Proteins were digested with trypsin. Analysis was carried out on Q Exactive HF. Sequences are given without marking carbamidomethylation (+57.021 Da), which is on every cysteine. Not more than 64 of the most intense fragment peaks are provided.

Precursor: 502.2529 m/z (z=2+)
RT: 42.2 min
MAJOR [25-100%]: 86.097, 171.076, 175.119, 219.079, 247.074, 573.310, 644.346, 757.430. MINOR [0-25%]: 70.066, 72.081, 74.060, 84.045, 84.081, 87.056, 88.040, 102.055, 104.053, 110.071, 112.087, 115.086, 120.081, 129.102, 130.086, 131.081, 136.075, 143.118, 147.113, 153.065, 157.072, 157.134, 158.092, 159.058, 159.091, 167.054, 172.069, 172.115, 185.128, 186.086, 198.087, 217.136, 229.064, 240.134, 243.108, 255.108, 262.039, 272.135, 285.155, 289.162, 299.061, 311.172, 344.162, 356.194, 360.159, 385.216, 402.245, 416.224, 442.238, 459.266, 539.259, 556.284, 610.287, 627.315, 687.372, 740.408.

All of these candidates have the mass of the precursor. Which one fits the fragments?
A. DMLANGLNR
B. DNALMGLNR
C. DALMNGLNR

Which one? A, DMLANGLNR. Matches among the b and y ions: 9 for A, 4 for B and 5 for C.

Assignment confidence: 99%
Identified fragments:
ion	m/z
imm(L/I)	86.097
imm(N)	87.056
a1	88.040
imm(M)	104.053
imm(R-17)	112.087
internal-LA-28	157.134
y1-17	158.092
y1	175.119
internal-LA	185.128
internal-AN	186.086
a2	219.079
b2-18	229.064
internal-ANG	243.108
b2	247.074
y2-17	272.135
internal-NGL	285.155
y2	289.162
internal-LANG	356.194
b3	360.159
y3-17	385.216
y3	402.245
y4-17	442.238
y4	459.266
y5-17	556.284
y5	573.310
y6-17	627.315
y6	644.346
y7-17	740.408
y7	757.430